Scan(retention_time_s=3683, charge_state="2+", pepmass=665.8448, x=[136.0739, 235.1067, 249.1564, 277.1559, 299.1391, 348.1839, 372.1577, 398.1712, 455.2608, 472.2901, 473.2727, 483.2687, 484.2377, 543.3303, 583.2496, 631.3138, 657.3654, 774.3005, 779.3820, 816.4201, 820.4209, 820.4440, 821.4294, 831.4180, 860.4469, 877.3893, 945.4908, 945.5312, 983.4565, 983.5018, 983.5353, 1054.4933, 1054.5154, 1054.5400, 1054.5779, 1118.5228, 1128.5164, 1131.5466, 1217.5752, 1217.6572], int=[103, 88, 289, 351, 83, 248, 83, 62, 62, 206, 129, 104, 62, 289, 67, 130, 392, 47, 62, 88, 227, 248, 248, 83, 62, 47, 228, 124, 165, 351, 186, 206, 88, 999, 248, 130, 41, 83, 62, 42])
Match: IYAYYNAPTVR
Reliability: 0.99
Modified residues: none; Chemical formula: C63H91N15O17; Theoretical neutral mass: 1329.6717 Da; Mass error: +2.5 ppm; Backbone bonds with an ion: 7 of 10; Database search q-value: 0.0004; Source protein: Transient receptor potential cation channel subfamily M member 2 (D915_001139, A0A4E0RJQ9); Observed mass: 1329.675 Da; Residues the ladder does not order: P8-R11
Identified fragments:
- imm. Y, 136.0739
- internal-YA, 235.1067
- a2, 249.1564
- b2, 277.1559
- internal-YAY, 398.1712
- y4-NH3, 455.2608
- y4, 472.2901
- y5, 543.3303
- y6, 657.3654
- y7, 820.4209
- y8, 983.5018
- y9, 1054.5400
- y10, 1217.5752

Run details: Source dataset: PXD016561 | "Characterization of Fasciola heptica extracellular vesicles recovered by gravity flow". The sample under study is from Fasciola hepatica. Sample details: material: extracellular vesicles from excretory-secretory products; time: adult stage, 5 h culture; extract: gravity flow dialysis isolation. The digest was prepared with trypsin.